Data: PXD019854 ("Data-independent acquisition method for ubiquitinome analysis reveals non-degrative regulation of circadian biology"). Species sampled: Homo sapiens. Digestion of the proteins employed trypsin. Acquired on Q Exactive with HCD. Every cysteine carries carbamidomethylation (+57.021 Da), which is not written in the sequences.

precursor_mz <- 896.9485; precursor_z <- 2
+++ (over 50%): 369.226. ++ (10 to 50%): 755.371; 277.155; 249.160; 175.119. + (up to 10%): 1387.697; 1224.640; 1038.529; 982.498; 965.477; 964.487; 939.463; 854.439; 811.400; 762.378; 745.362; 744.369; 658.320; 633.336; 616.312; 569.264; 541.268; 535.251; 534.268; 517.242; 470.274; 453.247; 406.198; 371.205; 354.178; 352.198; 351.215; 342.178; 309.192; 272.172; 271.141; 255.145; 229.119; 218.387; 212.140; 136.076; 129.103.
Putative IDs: {"YLEYK(gg)QVPSSDPPR": 0.99}
Modifications: a diglycine remnant of ubiquitin on K5 | Formula: C80H121N21O26 | Theoretical neutral mass: 1791.8792 Da | Explained intensity: 93% | Cleavages seen: 10 of 13 | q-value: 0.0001 | Protein match: Melanoma-associated antigen B2 (MAGEB2, O15479) | Measured neutral mass: 1791.882 Da | Residues the ladder does not order: Y1-L2, S9-D11
Fragment annotation:
  136.076 Imm-Y
  175.119 y1
  249.160 a2
  255.145 y2-NH3
  272.172 y2
  277.155 b2
  351.215 y3-H2O
  352.198 y3-NH3
  369.226 y3
  371.205 internal-K(gg)Q
  406.198 b3
  470.274 internal-K(gg)QV
  517.242 internal-EYK(gg)-H2O
  534.268 internal-YK(gg)Q
  535.251 internal-EYK(gg)
  541.268 a4
  569.264 b4
  633.336 internal-YK(gg)QV
  658.320 y6
  755.371 y7
  811.400 b5
  854.439 y8
  939.463 b6
  964.487 y9-H2O
  965.477 y9-NH3
  982.498 y9
  1038.529 b7
  1224.640 y10
  1387.697 y11